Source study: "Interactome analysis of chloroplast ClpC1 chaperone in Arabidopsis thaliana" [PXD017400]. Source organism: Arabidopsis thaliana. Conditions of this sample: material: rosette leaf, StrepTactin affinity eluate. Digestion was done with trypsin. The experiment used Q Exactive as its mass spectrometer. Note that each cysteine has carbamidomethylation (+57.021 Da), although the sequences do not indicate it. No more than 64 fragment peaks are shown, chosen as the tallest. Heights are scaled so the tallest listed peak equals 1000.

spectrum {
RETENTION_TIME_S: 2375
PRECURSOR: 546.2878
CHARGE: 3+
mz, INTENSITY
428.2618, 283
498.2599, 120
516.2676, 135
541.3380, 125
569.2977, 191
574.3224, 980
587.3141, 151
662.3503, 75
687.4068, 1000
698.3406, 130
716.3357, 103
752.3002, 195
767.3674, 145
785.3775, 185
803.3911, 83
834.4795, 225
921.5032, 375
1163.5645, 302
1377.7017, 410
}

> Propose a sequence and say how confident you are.
TLTAEAESFLKEGIQ, 99%

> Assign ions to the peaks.
687.4068 y6 | 574.3224 y5 | 1377.7017 b13 | 921.5032 y8 | 834.4795 y7 | 569.2977 b6-18 | 785.3775 b8-18 | 587.3141 b6 | 516.2676 b5 | 698.3406 b7-18 | 498.2599 b5-18 | 716.3357 b7 | 803.3911 b8

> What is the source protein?
ATP synthase subunit alpha, chloroplastic (atpA, P56757), residues 481 to 495.

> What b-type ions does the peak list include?
b5, b6, b7, b8 and b13.

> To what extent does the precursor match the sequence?
Theoretical m/z = 546.2858, thus error = +3.7 ppm.

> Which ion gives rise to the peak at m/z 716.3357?
Assignment for m/z 716.3357: b7, i.e. the first 7 residues (TLTAEAE), charge 1+.